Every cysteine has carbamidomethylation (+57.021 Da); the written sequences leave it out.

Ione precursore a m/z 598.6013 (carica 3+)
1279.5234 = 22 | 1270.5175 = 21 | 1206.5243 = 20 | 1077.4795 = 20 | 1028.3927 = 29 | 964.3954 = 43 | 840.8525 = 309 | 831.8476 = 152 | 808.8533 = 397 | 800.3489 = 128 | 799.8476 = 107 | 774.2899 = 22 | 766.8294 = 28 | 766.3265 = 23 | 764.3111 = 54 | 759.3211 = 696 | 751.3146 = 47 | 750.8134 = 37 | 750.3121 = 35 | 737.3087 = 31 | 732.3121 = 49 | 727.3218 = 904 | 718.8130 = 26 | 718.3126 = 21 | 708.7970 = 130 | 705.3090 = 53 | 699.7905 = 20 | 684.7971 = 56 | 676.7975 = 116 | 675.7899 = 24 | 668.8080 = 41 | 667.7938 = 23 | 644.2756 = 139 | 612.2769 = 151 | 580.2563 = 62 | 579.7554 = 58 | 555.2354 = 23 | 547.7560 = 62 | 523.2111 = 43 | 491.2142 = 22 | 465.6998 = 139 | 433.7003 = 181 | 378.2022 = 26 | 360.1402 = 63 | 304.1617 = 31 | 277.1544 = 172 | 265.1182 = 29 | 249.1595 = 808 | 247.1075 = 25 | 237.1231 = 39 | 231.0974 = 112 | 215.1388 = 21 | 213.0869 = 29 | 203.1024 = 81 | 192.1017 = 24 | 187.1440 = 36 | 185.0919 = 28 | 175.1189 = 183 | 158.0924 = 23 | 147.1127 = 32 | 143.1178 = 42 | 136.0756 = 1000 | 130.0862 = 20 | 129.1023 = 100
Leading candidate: IYTEEIDRYCM(+15.99)ER
Conf.: high
PTMs: oxidation on M11
Monoisotopic mass: 1792.7760 Da
Explained intensity: 86%
Protein match: Phosphoribosylamine--glycine ligase (purD, A3DEU8)
Position in protein: 236-248
Organism: Acetivibrio thermocellus
What each peak is: 136.0756 -> imm(Y), 727.3218 -> y11-CH4SO++, 249.1595 -> a2, 759.3211 -> y11++, 808.8533 -> y12-CH4SO++, 840.8525 -> y12++, 175.1189 -> y1, 433.7003 -> y6-CH4SO++, 277.1544 -> b2, 831.8476 -> y12-H2O++, 612.2769 -> y9-CH4SO++, 644.2756 -> y9++, 465.6998 -> y6++, 708.7970 -> y10++, 676.7975 -> y10-CH4SO++, 231.0974 -> internal TE, 203.1024 -> internal TE-CO, 360.1402 -> internal TEE, 580.2563 -> y8++ 13C, 547.7560 -> y8-CH4SO++, 579.7554 -> y8++, 751.3146 -> y11-NH3++ 13C, 523.2111 -> y7++, 237.1231 -> internal YT-CO, 750.8134 -> y11-NH3++, 750.3121 -> y11-H2O++, 737.3087 -> b11-NH3++, 304.1617 -> y2, 1028.3927 -> y7-NH3, 213.0869 -> internal TE-H2O, 265.1182 -> internal YT, 378.2022 -> b3, 247.1075 -> internal YT-H2O, 158.0924 -> y1-NH3, 491.2142 -> y7-CH4SO++, 774.2899 -> y5, 1270.5175 -> y9-NH3, 699.7905 -> y10-H2O++

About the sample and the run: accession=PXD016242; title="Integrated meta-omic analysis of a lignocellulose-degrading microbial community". Experimental condition: organism: SEM1b microbial consortium (Ruminiclostridium thermocellum, Coprothermobacter proteolyticus, Methanothermobacter thermautotrophicus and others); material: cells from culture; medium: spruce cellulose medium; time: 23 h. The peptides result from digestion with trypsin. Data were collected with HCD fragmentation on Q Exactive.